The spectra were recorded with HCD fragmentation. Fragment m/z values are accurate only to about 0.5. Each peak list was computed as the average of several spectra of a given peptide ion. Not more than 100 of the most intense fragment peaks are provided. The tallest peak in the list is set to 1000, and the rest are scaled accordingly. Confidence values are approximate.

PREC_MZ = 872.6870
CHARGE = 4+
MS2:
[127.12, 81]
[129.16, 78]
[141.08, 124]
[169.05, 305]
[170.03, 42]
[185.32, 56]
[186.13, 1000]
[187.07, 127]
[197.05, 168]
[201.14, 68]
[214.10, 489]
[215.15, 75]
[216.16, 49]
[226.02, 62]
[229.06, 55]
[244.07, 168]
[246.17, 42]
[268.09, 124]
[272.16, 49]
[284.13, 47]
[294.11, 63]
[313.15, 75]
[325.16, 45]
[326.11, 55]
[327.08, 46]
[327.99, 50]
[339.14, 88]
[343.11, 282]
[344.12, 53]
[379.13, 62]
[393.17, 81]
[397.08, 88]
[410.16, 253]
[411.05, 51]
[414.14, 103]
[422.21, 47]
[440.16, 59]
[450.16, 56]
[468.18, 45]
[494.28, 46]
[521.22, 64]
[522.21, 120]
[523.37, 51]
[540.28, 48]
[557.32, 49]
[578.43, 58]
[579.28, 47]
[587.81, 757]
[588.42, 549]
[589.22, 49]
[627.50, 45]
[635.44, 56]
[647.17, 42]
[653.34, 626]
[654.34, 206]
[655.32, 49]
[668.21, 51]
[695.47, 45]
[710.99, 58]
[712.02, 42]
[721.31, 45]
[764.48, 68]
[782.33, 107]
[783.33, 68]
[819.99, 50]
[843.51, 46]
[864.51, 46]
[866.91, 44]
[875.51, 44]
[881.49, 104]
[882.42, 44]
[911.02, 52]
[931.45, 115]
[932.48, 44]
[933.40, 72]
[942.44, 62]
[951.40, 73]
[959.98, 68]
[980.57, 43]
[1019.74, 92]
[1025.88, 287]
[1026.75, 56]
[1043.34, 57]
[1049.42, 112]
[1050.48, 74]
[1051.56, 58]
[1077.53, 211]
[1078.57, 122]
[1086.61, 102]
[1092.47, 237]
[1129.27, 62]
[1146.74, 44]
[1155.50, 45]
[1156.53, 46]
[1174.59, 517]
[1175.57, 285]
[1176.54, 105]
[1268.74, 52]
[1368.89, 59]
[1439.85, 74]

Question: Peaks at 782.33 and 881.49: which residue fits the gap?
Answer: The difference is 99.16, which corresponds to valine (V), residue mass 99.07.

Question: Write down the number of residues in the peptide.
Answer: A total of 33 residues.

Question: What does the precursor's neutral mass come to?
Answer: Take the m/z, subtract 1.00728, multiply what remains by 4, and you get 3486.719 Da.

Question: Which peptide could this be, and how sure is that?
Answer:
- NVEAPVAATVEDKEDVANMDNTPPVVEPPSKPK - 0.99

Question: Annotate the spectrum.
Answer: y2 244.07, y6 653.34, y7 782.33, y8 881.49, y9 980.57, y10 1077.53, y11 1174.59, y11^2+ 587.81, y16^2+ 875.51, y17^2+ 911.02, y21^2+ 1146.74, y23^2+ 1268.74, y27^2+ 1439.85, y30^3+ 1049.42, y31^3+ 1092.47, b2 214.10, b3 343.11, b4 414.14, b2-NH3 197.05, b3-H2O 325.16, b4-NH3 397.08, a2 186.13, y29-H2O^3+ or y29-NH3^3+ 1019.74, y6 isotope 654.34, y7 isotope 783.33, y8 isotope 882.42, y10 isotope 1078.57, y11 isotope 1175.57

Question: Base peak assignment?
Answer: mz=186.13; ion=a2; description=the first 2 residues (NV), charge 1+, minus CO

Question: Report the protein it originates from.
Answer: Protein SGT1 homolog (SGT1, A0A3L6DPG1), residues 129 to 161.